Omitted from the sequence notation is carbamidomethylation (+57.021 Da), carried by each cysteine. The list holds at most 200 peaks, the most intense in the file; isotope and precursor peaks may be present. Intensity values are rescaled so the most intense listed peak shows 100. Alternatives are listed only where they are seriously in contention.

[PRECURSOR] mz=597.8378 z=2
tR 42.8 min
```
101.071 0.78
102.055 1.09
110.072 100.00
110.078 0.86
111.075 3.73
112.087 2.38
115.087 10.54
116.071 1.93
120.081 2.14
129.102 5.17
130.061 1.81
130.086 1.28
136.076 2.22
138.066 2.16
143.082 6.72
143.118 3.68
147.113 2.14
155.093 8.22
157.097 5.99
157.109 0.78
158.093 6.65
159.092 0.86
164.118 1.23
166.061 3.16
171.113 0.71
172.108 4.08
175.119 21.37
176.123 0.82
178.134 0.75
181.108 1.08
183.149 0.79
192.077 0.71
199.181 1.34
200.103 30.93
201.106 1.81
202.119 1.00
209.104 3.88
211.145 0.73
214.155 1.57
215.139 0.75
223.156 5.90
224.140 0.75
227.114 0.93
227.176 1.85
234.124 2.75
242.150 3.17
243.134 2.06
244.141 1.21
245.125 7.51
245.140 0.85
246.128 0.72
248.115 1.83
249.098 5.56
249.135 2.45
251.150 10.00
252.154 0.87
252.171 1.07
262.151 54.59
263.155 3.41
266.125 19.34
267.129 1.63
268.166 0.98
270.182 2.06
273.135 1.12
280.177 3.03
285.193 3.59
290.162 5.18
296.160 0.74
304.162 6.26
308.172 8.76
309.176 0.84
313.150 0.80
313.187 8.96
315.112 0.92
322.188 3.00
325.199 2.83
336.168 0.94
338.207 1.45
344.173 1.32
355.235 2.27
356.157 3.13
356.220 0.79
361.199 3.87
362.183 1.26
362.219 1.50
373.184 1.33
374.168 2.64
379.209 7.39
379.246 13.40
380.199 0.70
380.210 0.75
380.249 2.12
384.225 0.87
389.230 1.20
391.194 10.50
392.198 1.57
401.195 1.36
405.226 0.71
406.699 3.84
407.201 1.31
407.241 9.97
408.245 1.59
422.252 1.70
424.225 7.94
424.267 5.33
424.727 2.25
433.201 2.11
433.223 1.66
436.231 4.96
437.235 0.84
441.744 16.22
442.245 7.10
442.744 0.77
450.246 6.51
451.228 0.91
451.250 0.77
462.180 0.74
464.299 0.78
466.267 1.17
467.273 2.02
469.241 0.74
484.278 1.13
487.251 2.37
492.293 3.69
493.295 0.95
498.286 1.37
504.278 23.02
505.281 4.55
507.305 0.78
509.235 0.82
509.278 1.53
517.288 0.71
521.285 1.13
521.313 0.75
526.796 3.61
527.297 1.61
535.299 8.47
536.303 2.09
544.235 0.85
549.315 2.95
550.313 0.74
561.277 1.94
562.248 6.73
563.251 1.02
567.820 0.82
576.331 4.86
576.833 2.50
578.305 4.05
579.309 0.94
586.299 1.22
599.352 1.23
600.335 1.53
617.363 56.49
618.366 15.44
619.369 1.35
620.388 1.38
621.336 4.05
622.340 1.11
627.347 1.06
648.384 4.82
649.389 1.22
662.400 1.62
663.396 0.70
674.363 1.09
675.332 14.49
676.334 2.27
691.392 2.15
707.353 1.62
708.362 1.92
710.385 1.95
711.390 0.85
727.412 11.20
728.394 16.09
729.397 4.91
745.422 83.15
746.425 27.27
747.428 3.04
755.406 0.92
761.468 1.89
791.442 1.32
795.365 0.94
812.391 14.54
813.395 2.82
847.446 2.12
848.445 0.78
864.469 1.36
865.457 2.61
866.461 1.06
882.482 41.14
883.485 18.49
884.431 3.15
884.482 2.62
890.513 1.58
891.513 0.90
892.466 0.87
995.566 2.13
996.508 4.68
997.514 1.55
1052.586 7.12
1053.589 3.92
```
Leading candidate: [+43.0058]-VGLHQLLESR
Confidence: secure
Molecular formula: C51H87N17O16 | Calculated mass: 1193.6517 Da | Bond coverage: 9 of 9 | Source protein: Translocon-associated protein subunit alpha (SSR1, P43307) | Residues: 223-232 | Species: Homo sapiens | Neutral mass: 1193.661 Da | Residues whose order the peaks leave open: none
Fragment ions:
mz,ion
101.071,immonium Q
102.055,immonium E
110.072,immonium H
111.075,immonium H M+1
112.087,immonium R-NH3
115.087,a1
143.082,b1
143.118,GL-CO internal
157.109,y1-H2O
158.093,y1-NH3
171.113,GL internal
172.108,a2
175.119,y1
176.123,y1 M+1
199.181,LL-CO internal
200.103,b2
201.106,b2 M+1
214.155,QL-CO internal
215.139,LE-CO internal
223.156,LH-CO internal
227.176,LL internal
242.150,QL internal
243.134,LE internal
244.141,y2-H2O
245.125,y2-NH3
246.128,y2-NH3 M+1
251.150,LH internal
252.154,LH internal M+1
262.151,y2
263.155,y2 M+1
266.125,HQ internal
267.129,HQ internal M+1
285.193,a3
308.172,GLH internal
309.176,GLH internal M+1
313.187,b3
338.207,LLE-H2O internal
355.235,QLL internal
356.220,LLE internal
373.184,y3-H2O
374.168,y3-NH3
379.209,LHQ internal
380.210,LHQ internal M+1
391.194,y3
392.198,y3 M+1
422.252,a4
436.231,GLHQ internal
437.235,GLHQ internal M+1
441.744,y7++
442.245,y7++ M+1
442.744,y7++ M+2
450.246,b4
451.250,b4 M+1
484.278,QLLE internal
487.251,y4-NH3
492.293,LHQL internal
493.295,LHQL internal M+1
498.286,y8++
504.278,y4
505.281,y4 M+1
526.796,y9++
527.297,y9++ M+1
550.313,a5
561.277,b5-NH3
578.305,b5
579.309,b5 M+1
600.335,y5-NH3
617.363,y5
618.366,y5 M+1
619.369,y5 M+2
663.396,a6
674.363,b6-NH3
691.392,b6
727.412,y6-H2O
728.394,y6-NH3
729.397,y6-NH3 M+1
745.422,y6
746.425,y6 M+1
747.428,y6 M+2
864.469,y7-H2O
865.457,y7-NH3
866.461,y7-NH3 M+1
882.482,y7
883.485,y7 M+1
884.482,y7 M+2
995.566,y8
1052.586,y9
1053.589,y9 M+1

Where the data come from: Organism of origin: Homo sapiens. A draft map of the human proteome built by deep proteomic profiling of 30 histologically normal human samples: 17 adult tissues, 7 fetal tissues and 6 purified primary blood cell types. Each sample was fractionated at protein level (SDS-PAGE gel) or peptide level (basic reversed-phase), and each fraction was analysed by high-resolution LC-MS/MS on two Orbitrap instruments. The sample: clinical group: histologically normal; time: adult; material: CD4+ T cells; extract: basic reversed-phase peptide fractionation; method: basic reversed-phase fractionation, LTQ Orbitrap Velos; fraction: 17. Precursors were fragmented using HCD.